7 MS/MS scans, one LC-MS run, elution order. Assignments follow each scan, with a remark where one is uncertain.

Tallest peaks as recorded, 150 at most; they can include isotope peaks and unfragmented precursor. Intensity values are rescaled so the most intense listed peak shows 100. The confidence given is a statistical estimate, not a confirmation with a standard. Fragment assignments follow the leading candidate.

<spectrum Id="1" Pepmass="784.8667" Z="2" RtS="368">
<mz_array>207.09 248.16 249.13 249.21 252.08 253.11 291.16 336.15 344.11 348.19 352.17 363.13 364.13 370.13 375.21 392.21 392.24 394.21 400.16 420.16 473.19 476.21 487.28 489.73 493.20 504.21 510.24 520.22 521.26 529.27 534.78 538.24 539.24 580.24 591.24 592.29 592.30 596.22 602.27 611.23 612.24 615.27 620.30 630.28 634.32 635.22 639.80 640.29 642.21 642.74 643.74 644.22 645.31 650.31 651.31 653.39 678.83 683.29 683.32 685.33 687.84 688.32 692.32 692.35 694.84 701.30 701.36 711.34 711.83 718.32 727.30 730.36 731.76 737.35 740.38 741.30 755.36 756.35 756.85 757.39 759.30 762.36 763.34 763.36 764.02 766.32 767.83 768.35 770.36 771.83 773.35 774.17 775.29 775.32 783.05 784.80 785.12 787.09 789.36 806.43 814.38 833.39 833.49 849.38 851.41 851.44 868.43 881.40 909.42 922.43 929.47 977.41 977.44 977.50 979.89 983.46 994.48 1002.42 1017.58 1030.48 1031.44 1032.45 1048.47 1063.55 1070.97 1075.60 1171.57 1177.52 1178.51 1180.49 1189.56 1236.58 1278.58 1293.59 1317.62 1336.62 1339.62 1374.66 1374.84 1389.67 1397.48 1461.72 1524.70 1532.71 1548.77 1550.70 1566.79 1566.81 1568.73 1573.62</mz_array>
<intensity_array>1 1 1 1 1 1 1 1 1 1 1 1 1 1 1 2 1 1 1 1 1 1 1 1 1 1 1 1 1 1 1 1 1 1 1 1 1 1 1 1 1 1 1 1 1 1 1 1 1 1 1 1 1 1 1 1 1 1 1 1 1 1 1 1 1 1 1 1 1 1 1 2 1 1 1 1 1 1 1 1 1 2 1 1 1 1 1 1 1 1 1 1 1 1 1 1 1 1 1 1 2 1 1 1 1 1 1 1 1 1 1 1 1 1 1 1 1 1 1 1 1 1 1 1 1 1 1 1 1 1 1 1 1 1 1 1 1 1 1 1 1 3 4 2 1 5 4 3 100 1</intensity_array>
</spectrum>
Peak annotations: 291.16 y3, 392.21 y4, 521.26 y5, 592.29 y6, 755.36 y7, 868.43 y8, 1189.56 y11, 1317.62 y12, 1374.66 y13, 687.84 y13 2+, 538.24 b5, 701.30 b6, 814.38 b7, 977.44 b8, 1048.47 b9, 1177.52 b10, 1278.58 b11, 711.83 b13 2+, 737.35 y7-H2O, 851.41 y8-NH3, 1171.57 y11-H2O, 650.31 y12-H2O 2+, 678.83 y13-H2O 2+, 363.13 b3-NH3, 420.16 b4-NH3, 520.22 b5-H2O, 683.29 b6-H2O, 1030.48 b9-H2O, 1031.44 b9-NH3, 352.17 a3, 510.24 a5, 1568.73 prec, 1032.45 b9-NH3 13C
First choice: [Carbamidomethyl]-HGQGTYLYAETGSK
ID confidence: 30%
Other possibilities: H[Carbamidomethyl]GQGTYLYAETGSK, probability 5%
The peaks do not settle the modification site.

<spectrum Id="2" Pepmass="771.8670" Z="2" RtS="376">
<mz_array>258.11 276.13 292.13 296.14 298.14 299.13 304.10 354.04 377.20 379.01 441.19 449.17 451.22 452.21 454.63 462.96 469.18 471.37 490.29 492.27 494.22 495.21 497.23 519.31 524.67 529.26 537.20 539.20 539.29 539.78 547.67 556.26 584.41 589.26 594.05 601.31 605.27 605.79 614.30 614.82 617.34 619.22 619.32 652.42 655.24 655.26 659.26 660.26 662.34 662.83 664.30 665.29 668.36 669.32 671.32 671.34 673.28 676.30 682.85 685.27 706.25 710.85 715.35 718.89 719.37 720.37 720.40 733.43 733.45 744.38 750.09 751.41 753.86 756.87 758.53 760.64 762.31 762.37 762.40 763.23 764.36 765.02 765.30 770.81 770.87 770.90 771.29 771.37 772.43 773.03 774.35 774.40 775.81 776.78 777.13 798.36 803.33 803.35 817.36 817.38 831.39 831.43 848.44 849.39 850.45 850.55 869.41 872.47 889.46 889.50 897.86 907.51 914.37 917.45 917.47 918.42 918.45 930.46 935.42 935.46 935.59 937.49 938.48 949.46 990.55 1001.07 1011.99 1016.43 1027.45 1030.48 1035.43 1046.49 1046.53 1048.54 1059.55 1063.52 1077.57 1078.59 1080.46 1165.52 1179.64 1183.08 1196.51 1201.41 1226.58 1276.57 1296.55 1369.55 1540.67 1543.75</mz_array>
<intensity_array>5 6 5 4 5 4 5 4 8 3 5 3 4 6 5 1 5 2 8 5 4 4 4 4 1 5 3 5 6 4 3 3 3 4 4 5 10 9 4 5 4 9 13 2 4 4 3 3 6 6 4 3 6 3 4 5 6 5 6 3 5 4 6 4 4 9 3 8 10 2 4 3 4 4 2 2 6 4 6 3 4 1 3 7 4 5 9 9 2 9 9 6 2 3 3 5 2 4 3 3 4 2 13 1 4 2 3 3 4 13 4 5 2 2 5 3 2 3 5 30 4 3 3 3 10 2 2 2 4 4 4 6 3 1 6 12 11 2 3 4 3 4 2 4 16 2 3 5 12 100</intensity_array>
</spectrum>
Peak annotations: 377.20 y3, 490.29 y4, 619.32 y5, 720.37 y6, 848.44 y7, 935.46 y8, 1063.52 y9, 1226.58 y10, 1165.52 b10, 601.31 y5-H2O, 831.39 y7-NH3, 917.47 y8-H2O, 918.42 y8-NH3, 1046.49 y9-NH3, 298.14 b3-H2O, 589.26 b5-H2O, 676.30 b6-H2O, 1035.43 b9-NH3, 1276.57 b11-H2O, 762.37 prec-H2O 2+
First choice: ESVYQSQTEIETK as its M+1 isotope
ID confidence: 99%
Other possibilities: none
Share of listed intensity explained: 20% | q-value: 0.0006 | From protein: Sperm-associated antigen 17 (Spag17, Q5S003) | Taxon: Mus musculus

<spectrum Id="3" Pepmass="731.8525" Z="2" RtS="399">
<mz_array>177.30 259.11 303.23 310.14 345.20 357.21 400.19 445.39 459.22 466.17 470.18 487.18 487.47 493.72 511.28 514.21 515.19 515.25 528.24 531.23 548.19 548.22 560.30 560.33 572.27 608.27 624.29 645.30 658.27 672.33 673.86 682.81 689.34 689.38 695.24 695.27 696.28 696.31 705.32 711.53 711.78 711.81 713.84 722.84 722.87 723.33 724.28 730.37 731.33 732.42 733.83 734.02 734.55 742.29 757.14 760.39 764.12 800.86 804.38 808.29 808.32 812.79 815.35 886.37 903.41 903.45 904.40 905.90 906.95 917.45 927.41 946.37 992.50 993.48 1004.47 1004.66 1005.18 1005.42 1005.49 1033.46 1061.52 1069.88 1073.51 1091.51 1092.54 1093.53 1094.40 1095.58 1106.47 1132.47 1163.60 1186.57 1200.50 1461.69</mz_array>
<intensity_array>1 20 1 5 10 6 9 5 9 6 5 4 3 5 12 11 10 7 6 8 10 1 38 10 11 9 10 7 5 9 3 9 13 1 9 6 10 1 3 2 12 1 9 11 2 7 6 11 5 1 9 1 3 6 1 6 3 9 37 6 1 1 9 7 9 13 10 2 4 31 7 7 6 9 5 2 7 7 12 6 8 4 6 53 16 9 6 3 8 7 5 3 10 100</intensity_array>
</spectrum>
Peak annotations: 560.30 y5, 689.34 y6, 804.38 y7, 917.45 y8, 1004.47 y9, 1091.51 y10, 259.11 b2, 459.22 b4, 903.41 b8, 672.33 y6-NH3, 1073.51 y10-H2O, 1186.57 y11-H2O, 528.24 b5-H2O, 886.37 b8-NH3, 1200.50 b11-NH3, 722.84 prec-H2O 2+, 723.33 prec-NH3 2+, 904.40 b8 13C
First choice: [Carbamidomethyl]-SNISSLDEQEGVK
ID confidence: 70%
Other possibilities: none

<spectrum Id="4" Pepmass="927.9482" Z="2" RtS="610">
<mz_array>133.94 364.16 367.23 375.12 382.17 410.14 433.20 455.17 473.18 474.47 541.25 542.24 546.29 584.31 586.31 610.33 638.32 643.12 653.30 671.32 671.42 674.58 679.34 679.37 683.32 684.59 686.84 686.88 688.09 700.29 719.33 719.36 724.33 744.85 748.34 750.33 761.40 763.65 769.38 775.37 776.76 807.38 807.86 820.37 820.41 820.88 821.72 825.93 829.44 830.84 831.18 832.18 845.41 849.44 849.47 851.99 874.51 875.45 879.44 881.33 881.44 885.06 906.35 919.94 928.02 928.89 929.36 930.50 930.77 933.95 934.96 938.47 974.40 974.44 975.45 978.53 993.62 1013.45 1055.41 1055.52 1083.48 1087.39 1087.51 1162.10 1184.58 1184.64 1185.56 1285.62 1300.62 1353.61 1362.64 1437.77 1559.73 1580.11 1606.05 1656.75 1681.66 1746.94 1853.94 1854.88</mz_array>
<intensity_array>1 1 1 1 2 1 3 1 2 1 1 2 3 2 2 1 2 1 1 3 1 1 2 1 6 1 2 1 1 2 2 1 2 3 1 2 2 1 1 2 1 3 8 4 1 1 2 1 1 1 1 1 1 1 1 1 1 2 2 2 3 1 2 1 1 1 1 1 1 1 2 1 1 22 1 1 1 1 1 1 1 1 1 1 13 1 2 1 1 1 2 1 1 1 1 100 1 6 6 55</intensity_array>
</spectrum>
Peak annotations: 433.20 y3, 546.29 y4, 748.34 y6, 974.44 y8, 1087.51 y9, 1184.58 y10, 1285.62 y11, 1656.75 y15, 671.32 b7, 881.44 b9, 820.37 y15-NH3 2+, 653.30 b7-H2O, 1854.88 prec, 473.18 internal PGGC[Carbamidomethyl]T, 820.88 y15-NH3 2+ 13C
First choice: VVPGGC[Carbamidomethyl]TPIPESDLEER
ID confidence: 90%
Other possibilities: none
Error: -0.6 ppm | Share of listed intensity explained: 66% | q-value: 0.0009 | From protein: Protein PTHB1 (Bbs9, Q811G0) | Taxon: Mus musculus | Cleavage: one end was not made by the enzyme

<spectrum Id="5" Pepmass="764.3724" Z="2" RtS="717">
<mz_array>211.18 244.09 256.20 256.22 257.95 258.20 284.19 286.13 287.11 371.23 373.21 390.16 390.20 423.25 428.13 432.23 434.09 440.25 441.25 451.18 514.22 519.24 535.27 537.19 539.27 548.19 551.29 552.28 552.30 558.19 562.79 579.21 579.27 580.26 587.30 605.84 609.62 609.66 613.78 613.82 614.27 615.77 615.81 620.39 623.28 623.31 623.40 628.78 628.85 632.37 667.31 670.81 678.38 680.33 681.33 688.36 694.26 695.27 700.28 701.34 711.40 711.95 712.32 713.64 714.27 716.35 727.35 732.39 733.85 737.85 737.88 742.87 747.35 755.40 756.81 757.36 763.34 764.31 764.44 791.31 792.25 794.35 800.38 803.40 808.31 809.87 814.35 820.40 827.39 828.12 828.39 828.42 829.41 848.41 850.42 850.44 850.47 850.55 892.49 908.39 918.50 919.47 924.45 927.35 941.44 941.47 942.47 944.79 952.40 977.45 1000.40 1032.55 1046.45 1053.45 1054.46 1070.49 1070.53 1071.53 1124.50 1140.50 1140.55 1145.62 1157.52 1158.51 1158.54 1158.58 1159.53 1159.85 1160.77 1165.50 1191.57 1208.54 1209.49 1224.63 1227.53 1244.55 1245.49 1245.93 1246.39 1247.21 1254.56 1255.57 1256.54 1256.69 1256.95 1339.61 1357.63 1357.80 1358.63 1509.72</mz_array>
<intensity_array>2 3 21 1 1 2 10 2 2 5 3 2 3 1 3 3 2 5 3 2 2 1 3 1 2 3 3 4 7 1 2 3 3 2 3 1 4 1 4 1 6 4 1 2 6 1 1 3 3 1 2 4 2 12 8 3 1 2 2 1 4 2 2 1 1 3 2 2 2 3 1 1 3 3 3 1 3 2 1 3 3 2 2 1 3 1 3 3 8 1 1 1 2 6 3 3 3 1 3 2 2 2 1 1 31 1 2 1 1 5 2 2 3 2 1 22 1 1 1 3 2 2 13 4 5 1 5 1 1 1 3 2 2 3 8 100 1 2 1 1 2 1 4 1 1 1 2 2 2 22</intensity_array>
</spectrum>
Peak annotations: 551.29 y4, 680.33 y5, 827.39 y6, 941.44 y7, 1070.49 y8, 1157.52 y9, 579.27 y9 2+, 1244.55 y10, 1357.63 y11, 284.19 b2, 371.23 b3, 587.30 b5, 701.34 b6, 848.41 b7, 977.45 b8, 1254.56 b10, 1053.45 y8-NH3, 1140.50 y9-NH3, 1227.53 y10-NH3, 614.27 y10-NH3 2+, 1339.61 y11-H2O, 670.81 y11-NH3 2+, 440.25 b4-H2O, 256.20 a2, 244.09 internal EN, 681.33 y5 13C, 828.39 y6 13C, 1054.46 y8-NH3 13C, 1255.57 b10 13C, 1358.63 y11 13C
First choice: [Carbamidomethyl]-LISSENFENYVR
ID confidence: 85%
Other possibilities: none
Error: -4.1 ppm | Share of listed intensity explained: 53% | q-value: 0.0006

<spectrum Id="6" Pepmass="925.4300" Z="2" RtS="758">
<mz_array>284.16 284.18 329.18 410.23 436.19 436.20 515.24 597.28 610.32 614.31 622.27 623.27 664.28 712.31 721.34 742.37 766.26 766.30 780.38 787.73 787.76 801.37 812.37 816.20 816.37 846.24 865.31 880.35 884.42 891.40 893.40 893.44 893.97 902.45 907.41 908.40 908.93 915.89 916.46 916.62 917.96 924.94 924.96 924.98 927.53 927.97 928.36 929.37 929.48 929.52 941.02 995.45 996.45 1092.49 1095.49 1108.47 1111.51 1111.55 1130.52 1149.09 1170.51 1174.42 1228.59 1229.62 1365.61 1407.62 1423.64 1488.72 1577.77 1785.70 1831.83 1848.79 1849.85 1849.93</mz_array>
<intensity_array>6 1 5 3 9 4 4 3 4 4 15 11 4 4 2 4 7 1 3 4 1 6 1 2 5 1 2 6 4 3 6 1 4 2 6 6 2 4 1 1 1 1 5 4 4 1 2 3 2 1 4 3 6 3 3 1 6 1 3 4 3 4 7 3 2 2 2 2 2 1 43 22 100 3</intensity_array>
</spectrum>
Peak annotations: 436.19 y3, 622.27 y4, 721.34 y5, 907.41 y6, 1365.61 y10, 329.18 b3, 614.31 b6, 742.37 b7, 1228.59 b11, 410.23 b4-H2O, 1111.51 b10-H2O, 1849.85 prec, 623.27 y4 13C
First choice: [Carbamidomethyl]-LGTVGEQNSWVWTC[Carbamidomethyl]R
ID confidence: 70%
Other possibilities: none

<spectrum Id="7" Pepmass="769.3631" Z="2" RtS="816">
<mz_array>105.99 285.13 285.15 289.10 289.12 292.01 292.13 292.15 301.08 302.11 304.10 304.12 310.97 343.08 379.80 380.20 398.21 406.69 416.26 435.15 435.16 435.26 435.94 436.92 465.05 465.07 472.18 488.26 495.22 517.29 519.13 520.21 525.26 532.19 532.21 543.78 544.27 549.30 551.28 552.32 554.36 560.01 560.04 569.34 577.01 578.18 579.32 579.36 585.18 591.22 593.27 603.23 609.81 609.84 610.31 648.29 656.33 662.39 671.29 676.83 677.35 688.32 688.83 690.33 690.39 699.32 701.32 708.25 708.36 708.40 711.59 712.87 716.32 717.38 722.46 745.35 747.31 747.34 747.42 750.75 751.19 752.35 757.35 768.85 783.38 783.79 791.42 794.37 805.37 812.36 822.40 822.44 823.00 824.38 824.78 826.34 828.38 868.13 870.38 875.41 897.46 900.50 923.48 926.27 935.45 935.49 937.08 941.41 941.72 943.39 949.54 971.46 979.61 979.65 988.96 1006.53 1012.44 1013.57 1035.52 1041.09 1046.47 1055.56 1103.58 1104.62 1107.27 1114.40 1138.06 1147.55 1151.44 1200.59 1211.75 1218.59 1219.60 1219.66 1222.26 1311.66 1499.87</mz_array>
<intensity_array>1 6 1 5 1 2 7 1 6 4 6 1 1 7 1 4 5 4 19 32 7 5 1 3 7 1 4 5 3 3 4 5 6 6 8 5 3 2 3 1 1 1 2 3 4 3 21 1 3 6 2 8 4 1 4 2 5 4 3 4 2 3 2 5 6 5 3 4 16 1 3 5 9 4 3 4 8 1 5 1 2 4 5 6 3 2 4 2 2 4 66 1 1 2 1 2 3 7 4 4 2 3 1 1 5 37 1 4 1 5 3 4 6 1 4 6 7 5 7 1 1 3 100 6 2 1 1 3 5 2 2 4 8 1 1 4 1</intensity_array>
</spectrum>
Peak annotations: 416.26 y3, 579.32 y4, 708.36 y5, 822.40 y6, 935.49 y7, 1006.53 y8, 1103.58 y9, 1218.59 y10, 609.81 y10 2+, 435.15 b3, 532.21 b4, 603.23 b5, 716.32 b6, 805.37 y6-NH3, 543.78 y9-NH3 2+, 1200.59 y10-H2O, 302.11 b2-H2O, 812.36 b7-H2O, 941.41 b8-H2O, 292.13 a2, 688.32 a6, 525.26 internal PAINE
First choice: [Carbamidomethyl]-DFDPAINEYLQR
ID confidence: 65%
Other possibilities: D[Carbamidomethyl]FDPAINEYLQR, probability 5%
The peaks do not settle the modification site.

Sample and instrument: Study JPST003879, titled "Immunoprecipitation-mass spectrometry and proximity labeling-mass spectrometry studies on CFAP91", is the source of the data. Organism(s): Mus musculus. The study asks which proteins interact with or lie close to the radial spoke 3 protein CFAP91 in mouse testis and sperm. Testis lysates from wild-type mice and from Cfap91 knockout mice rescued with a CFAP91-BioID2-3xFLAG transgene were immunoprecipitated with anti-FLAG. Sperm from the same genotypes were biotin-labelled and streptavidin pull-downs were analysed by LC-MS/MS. Recorded for this sample: method: nanoLC-MS/MS, timsTOF Pro. Proteins were digested with trypsin.